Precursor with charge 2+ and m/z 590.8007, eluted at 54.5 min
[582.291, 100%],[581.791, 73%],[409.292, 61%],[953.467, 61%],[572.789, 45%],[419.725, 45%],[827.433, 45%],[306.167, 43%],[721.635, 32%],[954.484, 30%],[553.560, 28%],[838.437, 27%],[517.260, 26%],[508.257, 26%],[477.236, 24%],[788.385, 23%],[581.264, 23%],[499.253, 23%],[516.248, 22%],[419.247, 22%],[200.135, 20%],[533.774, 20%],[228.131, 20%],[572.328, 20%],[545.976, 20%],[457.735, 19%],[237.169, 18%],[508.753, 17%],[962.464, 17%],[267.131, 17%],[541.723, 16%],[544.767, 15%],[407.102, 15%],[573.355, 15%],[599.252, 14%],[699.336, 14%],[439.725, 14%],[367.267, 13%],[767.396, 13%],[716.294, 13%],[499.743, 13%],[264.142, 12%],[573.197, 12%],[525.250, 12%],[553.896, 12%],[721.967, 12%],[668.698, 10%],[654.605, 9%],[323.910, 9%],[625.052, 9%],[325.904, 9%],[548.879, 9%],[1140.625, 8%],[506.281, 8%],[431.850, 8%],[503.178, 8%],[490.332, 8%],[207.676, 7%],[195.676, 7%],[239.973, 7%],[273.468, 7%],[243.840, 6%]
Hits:
1) NLDAREKSTF (99%)
Mods: none | Molecular formula: C50H81N15O18 | Share of listed intensity explained: 43% | Bonds covered: 8 of 9 | Protein: Bcl-2-associated transcription factor 1 (BCLAF1, Q9NYF8) | Protein positions: 518-527 | Protein's organism: Homo sapiens
Annotation: 200.135 (a(2)) | 228.131 (b(2)) | 267.131 (y(2)) | 419.725 (y(7)++) | 457.735 (b(8)++) | 477.236 (y(8)++) | 499.253 (b(9)-H2O++) | 499.743 (b(9)-NH3++) | 508.257 (b(9)++) | 533.774 (y(9)++) | 581.791 (precursor-H2O++) | 582.291 (precursor-NH3++) | 699.336 (b(6)) | 767.396 (y(6)) | 827.433 (b(7)) | 838.437 (y(7)) | 953.467 (y(8))

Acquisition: Sample from Homo sapiens. Recorded for this sample: material: peripheral blood mononuclear cells; clinical group: acute myeloid leukemia; extract: HLA-bound peptides (immunoprecipitation). The spectra come from peptides that were not subjected to protease digestion. Fragmentation = CID.